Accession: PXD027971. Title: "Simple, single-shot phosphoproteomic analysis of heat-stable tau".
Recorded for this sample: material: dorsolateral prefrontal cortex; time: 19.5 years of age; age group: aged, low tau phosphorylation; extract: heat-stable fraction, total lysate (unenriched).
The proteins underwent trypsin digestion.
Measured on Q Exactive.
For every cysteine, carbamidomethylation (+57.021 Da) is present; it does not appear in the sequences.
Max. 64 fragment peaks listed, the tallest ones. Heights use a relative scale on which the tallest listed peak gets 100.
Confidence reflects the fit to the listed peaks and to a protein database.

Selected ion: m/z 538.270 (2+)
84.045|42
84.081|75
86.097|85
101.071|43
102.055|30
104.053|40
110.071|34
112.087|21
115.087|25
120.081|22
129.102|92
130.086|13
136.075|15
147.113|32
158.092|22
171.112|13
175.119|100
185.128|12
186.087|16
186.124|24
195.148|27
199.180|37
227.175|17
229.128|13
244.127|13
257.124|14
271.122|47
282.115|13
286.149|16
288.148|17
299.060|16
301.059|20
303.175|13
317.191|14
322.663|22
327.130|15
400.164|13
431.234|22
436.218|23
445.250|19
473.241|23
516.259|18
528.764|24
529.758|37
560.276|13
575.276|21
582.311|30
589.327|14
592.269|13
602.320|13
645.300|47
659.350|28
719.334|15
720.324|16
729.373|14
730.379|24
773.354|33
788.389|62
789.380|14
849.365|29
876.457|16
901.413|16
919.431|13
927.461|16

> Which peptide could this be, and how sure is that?
MREVEQQR
Assignment confidence: secure

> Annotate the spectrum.
84.045 imm E-H2O | 101.071 imm Q | 102.055 imm E | 104.053 imm M | 112.087 imm R-NH3 | 158.092 y1-NH3 | 175.119 y1 | 271.122 b2-NH3 | 286.149 y2-NH3 | 288.148 b2 | 303.175 y2 | 400.164 b3-NH3 | 431.234 y3 | 516.259 b4 | 529.758 parent-NH3^2+ | 560.276 y4 | 645.300 b5 | 659.350 y5 | 773.354 b6 | 788.389 y6 | 901.413 b7 | 927.461 y7-NH3

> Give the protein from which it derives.
Protein bassoon (Bsn, O88778, Rattus norvegicus), residues 1054 to 1061; number of other genes with the same peptide: 2.

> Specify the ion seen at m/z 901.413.
The signal at m/z 901.413 corresponds to b7, namely the first 7 residues (MREVEQQ), charge 1+.